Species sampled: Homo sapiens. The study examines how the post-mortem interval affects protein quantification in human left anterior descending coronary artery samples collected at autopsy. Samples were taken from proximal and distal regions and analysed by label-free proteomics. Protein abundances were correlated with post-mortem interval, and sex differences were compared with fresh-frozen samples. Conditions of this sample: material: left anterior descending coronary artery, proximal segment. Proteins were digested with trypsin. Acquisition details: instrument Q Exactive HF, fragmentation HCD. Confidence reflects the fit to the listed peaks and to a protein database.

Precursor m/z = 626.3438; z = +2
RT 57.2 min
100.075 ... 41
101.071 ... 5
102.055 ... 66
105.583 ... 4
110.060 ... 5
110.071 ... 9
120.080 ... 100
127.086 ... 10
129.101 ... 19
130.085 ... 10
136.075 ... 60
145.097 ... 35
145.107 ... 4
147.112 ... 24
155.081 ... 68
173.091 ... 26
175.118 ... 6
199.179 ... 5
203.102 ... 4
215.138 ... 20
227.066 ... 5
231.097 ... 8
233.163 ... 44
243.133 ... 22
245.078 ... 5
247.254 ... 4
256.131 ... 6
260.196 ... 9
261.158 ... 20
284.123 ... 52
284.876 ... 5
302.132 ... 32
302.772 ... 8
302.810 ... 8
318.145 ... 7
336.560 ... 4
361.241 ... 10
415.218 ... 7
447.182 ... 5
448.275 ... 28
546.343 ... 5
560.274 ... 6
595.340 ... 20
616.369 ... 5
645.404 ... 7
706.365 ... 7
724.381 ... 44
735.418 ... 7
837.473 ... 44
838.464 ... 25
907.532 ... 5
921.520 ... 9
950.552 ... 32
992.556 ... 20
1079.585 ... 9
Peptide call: ATELIEFSTIK 99%
Modified residues: none
Molecular formula: C57H94N12O19
Theoretical neutral mass: 1250.6758 Da
Precursor error: -2.2 ppm
Intensity explained: 66%
Taxon: Homo sapiens
Precursor neutral mass: 1250.673 Da
Stretches of unproven order: A1-T2
Marked peaks:
* 147.112 = y1
* 260.196 = y2
* 361.241 = y3
* 448.275 = y4
* 595.340 = y5
* 724.381 = y6
* 837.473 = y7
* 950.552 = y8
* 1079.585 = y9
* 173.091 = b2
* 302.132 = b3
* 415.218 = b4
* 129.101 = y1-H2O
* 130.085 = y1-NH3
* 706.365 = y6-H2O
* 155.081 = b2-H2O
* 284.123 = b3-H2O
* 145.097 = a2
* 203.102 = int(TE-CO)
* 215.138 = int(TI)
* 231.097 = int(TE)
* 243.133 = int(EL)
* 102.055 = imm E
* 120.080 = imm F